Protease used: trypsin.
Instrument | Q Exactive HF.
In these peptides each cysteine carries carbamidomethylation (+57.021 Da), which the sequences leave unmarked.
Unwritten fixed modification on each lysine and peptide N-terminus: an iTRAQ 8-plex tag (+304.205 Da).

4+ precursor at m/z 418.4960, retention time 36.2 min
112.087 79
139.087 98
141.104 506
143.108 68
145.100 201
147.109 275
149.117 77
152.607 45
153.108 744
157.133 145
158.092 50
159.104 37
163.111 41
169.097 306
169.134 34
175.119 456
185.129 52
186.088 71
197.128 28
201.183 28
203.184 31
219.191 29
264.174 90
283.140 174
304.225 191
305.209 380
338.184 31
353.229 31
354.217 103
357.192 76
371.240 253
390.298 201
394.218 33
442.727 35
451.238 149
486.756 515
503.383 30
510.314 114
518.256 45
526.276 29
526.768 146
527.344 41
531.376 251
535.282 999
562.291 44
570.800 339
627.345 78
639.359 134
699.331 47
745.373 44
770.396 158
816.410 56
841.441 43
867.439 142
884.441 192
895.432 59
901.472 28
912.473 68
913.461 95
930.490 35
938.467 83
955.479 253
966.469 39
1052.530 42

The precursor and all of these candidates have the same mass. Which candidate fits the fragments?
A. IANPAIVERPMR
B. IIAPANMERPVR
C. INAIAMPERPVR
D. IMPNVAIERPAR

Best fit: B
Ion types: b and y; matched: 3 for A, 13 for B, 5 for C and 2 for D.

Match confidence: confident, 99%
Ion assignments: 535.282 is y9^2; 486.756 is y8^2; 141.104 is internal AP-CO; 175.119 is y1; 570.800 is y10^2; 169.097 is internal AP; 955.479 is y8-NH3; 371.240 is y3; 531.376 is b2; 390.298 is a1; 884.441 is y7-NH3; 283.140 is internal PAN; 770.396 is y6-NH3; 451.238 is y7^2; 526.768 is y9-NH3^2; 157.133 is internal IA-CO; 639.359 is y5-NH3; 510.314 is y4-NH3; 354.217 is y3-NH3; 264.174 is y4^2; 112.087 is imm(R-NH3); 627.345 is y11^2; 357.192 is y9^3; 186.088 is internal AN; 185.129 is internal IA; 158.092 is y1-NH3; 562.291 is y10-NH3^2; 1052.530 is y9-NH3; 527.344 is y4; 442.727 is y7-NH3^2; 169.134 is internal PV-CO; 394.218 is y6^2; 353.229 is y3-H2O; 503.383 is a2; 526.276 is y9-H2O^2; 197.128 is internal PV; 901.472 is y7